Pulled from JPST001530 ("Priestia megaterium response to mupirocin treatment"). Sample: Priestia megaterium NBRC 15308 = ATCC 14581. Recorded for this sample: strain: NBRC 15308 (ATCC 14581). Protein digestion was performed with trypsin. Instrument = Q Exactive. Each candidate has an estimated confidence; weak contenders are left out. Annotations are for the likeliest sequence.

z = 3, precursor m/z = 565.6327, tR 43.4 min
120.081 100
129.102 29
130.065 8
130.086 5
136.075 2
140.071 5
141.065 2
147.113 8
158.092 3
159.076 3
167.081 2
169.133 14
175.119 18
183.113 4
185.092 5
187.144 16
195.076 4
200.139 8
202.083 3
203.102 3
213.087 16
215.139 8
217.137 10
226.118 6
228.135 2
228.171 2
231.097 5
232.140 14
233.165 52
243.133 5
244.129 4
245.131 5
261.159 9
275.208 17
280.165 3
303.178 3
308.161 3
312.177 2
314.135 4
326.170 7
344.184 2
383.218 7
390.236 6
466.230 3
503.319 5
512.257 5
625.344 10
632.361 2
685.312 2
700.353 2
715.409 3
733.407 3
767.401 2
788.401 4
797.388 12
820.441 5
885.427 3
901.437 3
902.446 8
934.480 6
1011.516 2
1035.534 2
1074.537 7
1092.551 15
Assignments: 175.12 y1 +R; 312.18 y2 +H; 383.22 y3 +A; 512.26 y4 +E; 625.34 y5 +L; 797.39 y7 +GD; 1011.52 y9 +TI; 245.13 b2 +IM; 158.09 y1-17; 228.14 b4-17(2+); 217.14 a2
Top candidate: IMVKPDTIGDLEAHR
P(correct): 90%
PTMs: none | Formula: C73H123N21O23S | Mass error: -3.5 ppm | Intensity explained: 14% | Bonds covered: 8 of 14 | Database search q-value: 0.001 | Protein match: Ribonuclease Y (rny, A0A0B6ALF6) | Location: 471-485 | Taxon: Priestia megaterium | Measured neutral mass: 1693.876 Da